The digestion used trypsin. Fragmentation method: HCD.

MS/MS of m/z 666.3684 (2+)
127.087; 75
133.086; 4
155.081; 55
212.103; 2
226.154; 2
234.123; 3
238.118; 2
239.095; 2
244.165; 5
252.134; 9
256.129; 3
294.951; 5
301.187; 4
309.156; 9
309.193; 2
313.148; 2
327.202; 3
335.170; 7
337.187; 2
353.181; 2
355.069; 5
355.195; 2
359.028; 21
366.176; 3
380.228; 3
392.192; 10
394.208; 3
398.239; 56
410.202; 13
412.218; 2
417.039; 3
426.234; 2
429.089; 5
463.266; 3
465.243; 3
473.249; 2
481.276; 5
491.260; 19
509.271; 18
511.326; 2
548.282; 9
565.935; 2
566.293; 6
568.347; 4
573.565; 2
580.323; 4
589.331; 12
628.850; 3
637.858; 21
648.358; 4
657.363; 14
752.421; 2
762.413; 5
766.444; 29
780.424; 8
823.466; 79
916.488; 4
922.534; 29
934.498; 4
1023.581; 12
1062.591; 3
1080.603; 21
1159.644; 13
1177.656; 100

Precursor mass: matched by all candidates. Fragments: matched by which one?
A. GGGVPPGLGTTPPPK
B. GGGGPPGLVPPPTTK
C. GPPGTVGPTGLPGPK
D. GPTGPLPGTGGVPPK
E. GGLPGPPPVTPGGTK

C - GPPGTVGPTGLPGPK. The counts of b and y ions that match are 3 for A, 1 for B, 20 for C, 9 for D and 1 for E.

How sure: almost certain, 99%
Annotation: a2 127.087; b2 155.081; y2-18 226.154; b3-18 234.123; internal PGT-18 238.118; y2 244.165; b3 252.134; internal PGT 256.129; y3 301.187; b4 309.156; internal GPTG 313.148; internal PPGT 353.181; internal PGTV 355.195; y4-18 380.228; b5-18 392.192; y4 398.239; b5 410.202; internal PGTVG 412.218; a6 481.276; b6-18 491.260; b6 509.271; y5 511.326; b7-18 548.282; b7 566.293; y6 568.347; y13-18^2 580.323; y13^2 589.331; y14-18^2 628.850; y14^2 637.858; parent-18^2 657.363; y8 766.444; y9 823.466; b11-18 916.488; y10 922.534; b11 934.498; y11 1023.581; y12-18 1062.591; y12 1080.603; y13-18 1159.644; y13 1177.656